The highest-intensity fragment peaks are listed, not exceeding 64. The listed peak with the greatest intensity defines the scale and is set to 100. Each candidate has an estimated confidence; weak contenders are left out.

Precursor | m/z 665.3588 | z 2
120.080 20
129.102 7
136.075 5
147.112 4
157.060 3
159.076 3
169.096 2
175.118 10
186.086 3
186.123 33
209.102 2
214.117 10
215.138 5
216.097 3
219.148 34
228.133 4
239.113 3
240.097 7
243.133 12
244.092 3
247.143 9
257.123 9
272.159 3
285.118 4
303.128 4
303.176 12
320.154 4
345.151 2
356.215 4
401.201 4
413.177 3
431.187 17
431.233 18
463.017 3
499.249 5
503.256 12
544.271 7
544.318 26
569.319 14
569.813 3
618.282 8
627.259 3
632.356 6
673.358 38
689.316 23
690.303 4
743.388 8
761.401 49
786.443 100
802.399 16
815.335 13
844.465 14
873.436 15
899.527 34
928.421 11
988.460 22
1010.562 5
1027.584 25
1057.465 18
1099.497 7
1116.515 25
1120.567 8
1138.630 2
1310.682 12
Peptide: SSQQILEIQQR
Assignment confidence: 99%
PTMs: none | Theoretical neutral mass: 1328.7048 Da | Error: -1.3 ppm | Cleavages seen: 8 of 10 | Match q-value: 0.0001 | Observed mass: 1328.703 Da
Fragment annotation:
786.44	y6
673.36	y5
899.53	y7
544.32	y4
1027.58	y8
431.23	y3
431.19	b4
569.32	y9-H2O^2
243.13	int. LE
303.18	y2
175.12	y1
257.12	int. QQ
544.27	b5
1010.56	y8-NH3
499.25	int. EIQQ
215.14	int. LE-CO
303.13	b3
356.22	int. ILE
285.12	b3-H2O
216.10	int. SQ
157.06	b2-H2O
413.18	b4-H2O
569.81	y9-NH3^2

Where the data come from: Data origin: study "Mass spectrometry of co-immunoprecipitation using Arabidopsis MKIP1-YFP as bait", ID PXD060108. The origin of the sample is Arabidopsis thaliana. Conditions of this sample: strain: Col-0; extract: anti-YFP co-immunoprecipitate. Protein cleavage by trypsin. Instrument = Q Exactive. Fragment peaks have been charge-reduced to 1+ wherever their charge could be determined.